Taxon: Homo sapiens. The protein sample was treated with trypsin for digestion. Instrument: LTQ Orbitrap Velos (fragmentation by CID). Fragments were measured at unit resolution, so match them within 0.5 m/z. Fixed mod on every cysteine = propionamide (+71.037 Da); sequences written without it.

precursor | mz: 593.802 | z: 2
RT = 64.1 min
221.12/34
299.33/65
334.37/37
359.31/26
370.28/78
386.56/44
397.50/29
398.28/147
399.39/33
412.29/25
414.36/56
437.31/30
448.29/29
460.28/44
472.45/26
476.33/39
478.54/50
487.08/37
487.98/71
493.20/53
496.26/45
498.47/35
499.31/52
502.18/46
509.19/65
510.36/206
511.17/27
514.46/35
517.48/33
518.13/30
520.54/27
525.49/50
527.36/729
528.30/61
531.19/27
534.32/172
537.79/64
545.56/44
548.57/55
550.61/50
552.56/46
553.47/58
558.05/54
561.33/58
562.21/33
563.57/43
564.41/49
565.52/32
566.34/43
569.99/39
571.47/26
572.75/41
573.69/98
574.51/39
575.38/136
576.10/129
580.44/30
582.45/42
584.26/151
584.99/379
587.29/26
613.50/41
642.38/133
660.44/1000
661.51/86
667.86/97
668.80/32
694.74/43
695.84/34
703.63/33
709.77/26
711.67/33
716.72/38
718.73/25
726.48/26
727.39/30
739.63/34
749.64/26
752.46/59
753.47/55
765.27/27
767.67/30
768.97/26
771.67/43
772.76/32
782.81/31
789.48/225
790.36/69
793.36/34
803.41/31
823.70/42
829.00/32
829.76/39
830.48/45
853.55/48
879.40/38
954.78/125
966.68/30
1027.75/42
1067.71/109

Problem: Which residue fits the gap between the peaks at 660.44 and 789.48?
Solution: The observed gap, 129.04, agrees with the residue mass of glutamate (E), 129.04.

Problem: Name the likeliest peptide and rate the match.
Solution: ALNVEPDGTGLT (high)

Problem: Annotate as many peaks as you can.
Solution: 448.29: y5 | 660.44: y7 | 789.48: y8 | 299.33: b3 | 398.28: b4 | 527.36: b5 | 954.78: b10 | 1067.71: b11 | 642.38: y7-H2O | 510.36: b5-NH3 | 584.99: prec-H2O²⁺ | 399.39: b4 isotope | 511.17: b5-NH3 isotope | 528.30: b5 isotope | 661.51: y7 isotope | 790.36: y8 isotope

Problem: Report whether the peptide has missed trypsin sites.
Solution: None present.

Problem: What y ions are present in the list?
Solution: y5, y7 and y8.

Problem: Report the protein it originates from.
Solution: Peroxiredoxin-5, mitochondrial (PRDX5, P30044), residues 192 to 203.